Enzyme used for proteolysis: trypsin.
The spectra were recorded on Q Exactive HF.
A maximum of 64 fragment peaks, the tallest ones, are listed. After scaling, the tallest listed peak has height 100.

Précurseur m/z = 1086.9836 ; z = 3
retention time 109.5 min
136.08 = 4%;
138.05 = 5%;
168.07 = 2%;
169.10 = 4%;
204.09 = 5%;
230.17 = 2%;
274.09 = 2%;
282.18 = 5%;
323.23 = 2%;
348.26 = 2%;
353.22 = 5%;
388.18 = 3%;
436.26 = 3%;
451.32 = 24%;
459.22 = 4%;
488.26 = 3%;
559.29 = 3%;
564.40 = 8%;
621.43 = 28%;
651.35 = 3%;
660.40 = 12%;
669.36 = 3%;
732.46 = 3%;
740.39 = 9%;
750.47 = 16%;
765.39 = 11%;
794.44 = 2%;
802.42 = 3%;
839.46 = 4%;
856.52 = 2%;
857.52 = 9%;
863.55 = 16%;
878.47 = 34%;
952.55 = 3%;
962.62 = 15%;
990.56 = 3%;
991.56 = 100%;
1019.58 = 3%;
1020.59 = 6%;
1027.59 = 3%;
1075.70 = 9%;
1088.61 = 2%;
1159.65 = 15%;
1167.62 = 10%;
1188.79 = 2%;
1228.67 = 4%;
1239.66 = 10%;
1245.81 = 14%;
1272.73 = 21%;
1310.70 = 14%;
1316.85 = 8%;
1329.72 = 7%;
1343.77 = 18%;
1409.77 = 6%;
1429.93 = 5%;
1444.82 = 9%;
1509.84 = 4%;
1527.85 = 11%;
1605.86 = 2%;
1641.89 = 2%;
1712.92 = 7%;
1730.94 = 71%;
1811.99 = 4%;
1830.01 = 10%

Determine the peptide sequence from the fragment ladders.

Since the precursor at m/z 1086.9836 has charge 3+, its neutral mass is 3257.929 Da.

y series, read from the C-terminus, starting from water plus a proton (19.018):
y1 451.32: +432.30 = K(+304.21)
y2 564.40: +113.08 = L/I
y3 621.43: +57.03 = G
y4 750.47: +129.04 = E
y5 863.55: +113.08 = L/I
y6 962.62: +99.07 = V
y7 1075.70: +113.08 = L/I
y8 1188.79: +113.09 = L/I
y9 1245.81: +57.02 = G
y10 1316.85: +71.04 = A
y11 1429.93: +113.08 = L/I
The whole peptide (MH+) lies 1829.01 above the last y ion, matching residues not identified by this step

From the N-terminus, the b series, with one proton (1.007) as its origin:
b(n) 651.35: +650.34 = residues not identified by this step
b(n) 765.39: +114.04 = N
b(n) 878.47: +113.08 = L/I
b(n) 991.56: +113.09 = L/I
b(n) 1088.61: +97.05 = P
b(n) 1159.65: +71.04 = A
b(n) 1272.73: +113.08 = L/I
b(n) 1343.77: +71.04 = A
b(n) 1444.82: +101.05 = T
b(n) 1730.94: +286.12 = residues not identified by this step
b(n) 1830.01: +99.07 = V

These singly charged ions give only part of the sequence: (650.34 Da)NLLPALAT(286.12 Da)VLAGLLVLEGLK(tmtpro). Read L as L or I.

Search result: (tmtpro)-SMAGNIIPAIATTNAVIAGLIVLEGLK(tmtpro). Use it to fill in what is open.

(tmtpro)-SMAG weighs 650.338, for the gap of 650.34.
TNA weighs 286.128, for the gap of 286.12.
Total: 3257.928 Da calculated, 3257.929 Da from the precursor.

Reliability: very high
Fragment annotation: 451.32 = y1; 564.40 = y2; 621.43 = y3; 750.47 = y4; 863.55 = y5; 962.62 = y6; 1075.70 = y7; 1188.79 = y8; 1245.81 = y9; 1316.85 = y10; 1429.93 = y11; 651.35 = b4; 765.39 = b5; 878.47 = b6; 991.56 = b7; 1088.61 = b8; 1159.65 = b9; 1272.73 = b10; 1343.77 = b11; 1444.82 = b12; 1730.94 = b15; 1830.01 = b16; 732.46 = y4-H2O; 1527.85 = b13-H2O; 1641.89 = b14-H2O; 1712.92 = b15-H2O; 1811.99 = b16-H2O; 169.10 = internal PA; 282.18 = internal IPA; 353.22 = internal PAIA; 388.18 = internal ATTN